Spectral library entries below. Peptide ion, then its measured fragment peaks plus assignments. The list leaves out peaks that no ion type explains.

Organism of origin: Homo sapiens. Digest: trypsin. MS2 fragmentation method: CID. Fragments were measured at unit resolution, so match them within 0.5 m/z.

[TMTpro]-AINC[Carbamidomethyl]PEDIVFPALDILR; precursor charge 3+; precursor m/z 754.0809
399.21 4 y7^2
472.71 9 y8^2
489.24 7 b2
516.24 7 y4
517.16 3 y4 M+1
552.70 47 b7^2
603.40 6 b3
609.25 83 b8^2
629.28 4 y5
658.80 100 b9^2
700.47 5 y6
732.31 32 b10^2
763.34 21 b4
797.44 71 y7
829.29 4 y14^2
944.56 88 y8
945.51 32 y8 M+1
989.44 3 b6
1043.62 52 y9 or b16^2
1104.48 17 b7
1105.41 4 b7 M+1
1156.60 3 y10
1217.59 3 b8
1316.62 7 b9
1463.74 3 b10
Estimated confidence: 99%